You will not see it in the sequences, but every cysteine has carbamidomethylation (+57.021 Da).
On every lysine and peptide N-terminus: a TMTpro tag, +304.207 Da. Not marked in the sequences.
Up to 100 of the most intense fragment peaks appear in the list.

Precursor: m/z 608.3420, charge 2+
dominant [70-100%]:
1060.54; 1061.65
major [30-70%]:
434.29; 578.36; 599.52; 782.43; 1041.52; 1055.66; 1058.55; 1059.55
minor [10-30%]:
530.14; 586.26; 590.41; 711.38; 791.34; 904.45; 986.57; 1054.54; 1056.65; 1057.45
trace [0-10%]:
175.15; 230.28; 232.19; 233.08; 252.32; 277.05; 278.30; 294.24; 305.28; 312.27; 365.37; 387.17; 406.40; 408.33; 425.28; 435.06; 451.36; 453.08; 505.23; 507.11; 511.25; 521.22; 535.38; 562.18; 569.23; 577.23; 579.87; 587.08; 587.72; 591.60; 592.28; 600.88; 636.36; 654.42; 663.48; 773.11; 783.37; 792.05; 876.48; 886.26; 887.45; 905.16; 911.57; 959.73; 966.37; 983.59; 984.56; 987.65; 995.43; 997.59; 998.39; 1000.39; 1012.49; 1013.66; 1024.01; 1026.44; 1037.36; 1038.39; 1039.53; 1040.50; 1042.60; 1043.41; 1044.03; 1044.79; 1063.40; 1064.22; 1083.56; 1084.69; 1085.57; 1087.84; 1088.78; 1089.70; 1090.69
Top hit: EAGTQLHR
Chance of being right: 99%
Modified residues: only the fixed ones; Chemical formula: C45[13C]7H87N15[15N]2O16; Precursor error: +0.2 ppm; Intensity explained: 32%; Cleavages seen: 6 of 7; Protein match: Peroxisomal sarcosine oxidase (Pipox, Q9D826); Protein positions: 81-88; Measured neutral mass: 1214.669 Da
Fragment ions:
y1	175.15
y2	312.27
y3	425.28
b1	434.29
b2	505.23
b7^2	521.22
b3	562.18
precursor-H2O^2	599.52
y5-H2O	636.36
y6	711.38
y7	782.43
y7 13C	783.37
b5	791.34
a6	876.48
b6	904.45
b7	1041.52
b7 13C	1042.60

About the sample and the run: Species sampled: Mus musculus. A TMTpro 16-plex reference sample built from liver proteomes of eight genetically divergent mouse strains serves as a standard to measure reporter-ion interference, using peptides carrying strain-specific missense variants. The same mixed standard was injected in triplicate with three acquisition methods (high-resolution MS2, SPS-MS3, real-time-search MS3), each with and without FAIMS ion mobility. Sample details: material: liver; mixed channels: liver from 8 mouse strains (129S1/SvImJ, A/J, C57BL/6J, CAST/EiJ, NOD/ShiLtJ, NZO/HlLtJ, PWK/PhJ, WSB/EiJ). Digestion of the proteins employed trypsin. Acquisition details: instrument Orbitrap Eclipse, fragmentation CID. Low-resolution MS/MS; allow 0.5 m/z on fragment masses.